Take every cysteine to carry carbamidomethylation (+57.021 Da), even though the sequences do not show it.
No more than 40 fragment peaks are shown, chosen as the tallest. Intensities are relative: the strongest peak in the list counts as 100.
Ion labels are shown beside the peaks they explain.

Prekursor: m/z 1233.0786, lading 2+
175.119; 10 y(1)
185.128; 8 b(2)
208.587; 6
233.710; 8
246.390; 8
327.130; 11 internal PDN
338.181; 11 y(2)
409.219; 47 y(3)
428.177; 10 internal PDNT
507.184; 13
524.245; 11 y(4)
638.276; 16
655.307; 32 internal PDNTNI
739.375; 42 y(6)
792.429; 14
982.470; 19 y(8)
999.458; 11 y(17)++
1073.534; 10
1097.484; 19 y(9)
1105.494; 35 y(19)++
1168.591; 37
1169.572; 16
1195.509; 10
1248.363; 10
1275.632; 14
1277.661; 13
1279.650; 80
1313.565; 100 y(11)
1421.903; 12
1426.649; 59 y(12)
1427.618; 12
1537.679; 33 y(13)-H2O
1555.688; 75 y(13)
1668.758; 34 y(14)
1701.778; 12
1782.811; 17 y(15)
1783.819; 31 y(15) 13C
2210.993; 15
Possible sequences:
1) AIAPDNTNIEISEDQDSKDAYR, firm
Elemental formula: C102H161N29O42
Mass error: +2.9 ppm
Intensity explained: 67%
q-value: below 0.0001
Protein match: Ig-like domain-containing protein (MEDL_45308, A0A8S3TS56)
Protein positions: 67-88
Protein's organism: Mytilus edulis

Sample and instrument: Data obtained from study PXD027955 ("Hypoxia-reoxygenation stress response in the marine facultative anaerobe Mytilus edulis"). Material from Mytilus edulis was analysed. Digestive gland mitochondria; Pro-Q Diamond phosphoprotein enrichment; short SDS-PAGE, in-gel reduction, alkylation, trypsin digestion, StageTip cleanup; nano-LC reversed phase ESI-MS/MS on Q Exactive Plus, label-free. Experimental condition: material: digestive gland mitochondria; extract: phosphoprotein enrichment; treatment: hypoxia-reoxygenation (10 min anoxia, 15 min reoxygenation). Protein cleavage by trypsin.